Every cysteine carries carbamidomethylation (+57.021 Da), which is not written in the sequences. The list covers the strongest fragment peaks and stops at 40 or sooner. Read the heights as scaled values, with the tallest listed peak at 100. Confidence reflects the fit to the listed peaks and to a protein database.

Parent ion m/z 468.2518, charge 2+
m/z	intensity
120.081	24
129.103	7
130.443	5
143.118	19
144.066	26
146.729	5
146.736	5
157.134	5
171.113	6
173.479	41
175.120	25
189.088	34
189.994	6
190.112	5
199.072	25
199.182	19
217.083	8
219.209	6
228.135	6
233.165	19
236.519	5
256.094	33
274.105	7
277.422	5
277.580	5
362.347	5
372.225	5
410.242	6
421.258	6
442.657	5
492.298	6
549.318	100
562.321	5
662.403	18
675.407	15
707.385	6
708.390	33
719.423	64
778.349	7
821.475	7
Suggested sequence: DTGLGAVFR (confidence 0.99)
Formula: C41H66N12O13
Precursor error: +1.9 ppm
Observed mass: 934.489 Da
Annotated peaks: 120.081 -> immonium F, 143.118 -> int GL-CO, 171.113 -> int GL, 175.120 -> y1, 189.088 -> a2, 199.072 -> b2-H2O, 217.083 -> b2, 228.135 -> int GLG, 256.094 -> b3-H2O, 274.105 -> b3, 421.258 -> y3, 492.298 -> y4, 549.318 -> y5, 662.403 -> y6, 719.423 -> y7

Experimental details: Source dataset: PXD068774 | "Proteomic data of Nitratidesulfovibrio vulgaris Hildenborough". Derived from Nitratidesulfovibrio vulgaris str. Hildenborough. Sample conditions: strain: Hildenborough DSM 644; material: whole cell pellet; treatment: no sulfamethoxazole; dose: 0 µM; medium: hydrogen, acetate, sulfate; time: day 31, late stationary phase; extract: tryptic digest of crude extract. Protease for the digest: trypsin. Run on Orbitrap Fusion, fragmented with HCD.